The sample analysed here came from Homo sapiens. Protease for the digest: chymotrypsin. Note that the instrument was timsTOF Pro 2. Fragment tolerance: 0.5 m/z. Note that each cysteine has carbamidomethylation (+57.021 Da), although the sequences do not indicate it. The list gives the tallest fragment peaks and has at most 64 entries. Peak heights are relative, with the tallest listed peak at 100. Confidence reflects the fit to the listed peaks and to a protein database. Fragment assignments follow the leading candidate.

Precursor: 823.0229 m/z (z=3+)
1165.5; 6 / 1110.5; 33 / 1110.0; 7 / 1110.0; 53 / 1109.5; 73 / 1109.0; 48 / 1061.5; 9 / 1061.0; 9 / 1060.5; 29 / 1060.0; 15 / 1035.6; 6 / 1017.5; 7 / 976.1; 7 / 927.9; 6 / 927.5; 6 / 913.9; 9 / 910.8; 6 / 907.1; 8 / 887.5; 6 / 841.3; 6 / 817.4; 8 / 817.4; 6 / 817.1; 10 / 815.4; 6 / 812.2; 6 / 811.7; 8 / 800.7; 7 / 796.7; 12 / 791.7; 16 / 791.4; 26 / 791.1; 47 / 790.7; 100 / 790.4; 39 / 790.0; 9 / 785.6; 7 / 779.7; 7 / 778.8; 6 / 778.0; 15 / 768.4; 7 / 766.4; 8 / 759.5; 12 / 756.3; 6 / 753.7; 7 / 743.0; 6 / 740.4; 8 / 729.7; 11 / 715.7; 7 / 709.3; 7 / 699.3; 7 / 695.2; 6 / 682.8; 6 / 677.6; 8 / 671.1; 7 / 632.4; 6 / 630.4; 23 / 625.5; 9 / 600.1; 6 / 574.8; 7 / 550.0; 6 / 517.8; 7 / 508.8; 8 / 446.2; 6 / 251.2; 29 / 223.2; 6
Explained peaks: a(2) (223.2), b(2) (251.2), y(8)²⁺ (517.8), y(5) (630.4), y(6) (759.5), precursor-H3PO4³⁺ (790.7), precursor-H2O³⁺ (817.1), y(7) (887.5), y(18)-H3PO4²⁺ (1060.0), y(17)²⁺ (1060.5), y(18)²⁺ (1109.5), y(19)²⁺ (1165.5)
Possible sequences:
- HLPDAES[Phospho]DEDEDFKEQTRLL	55%
Observed mass: 2466.047 Da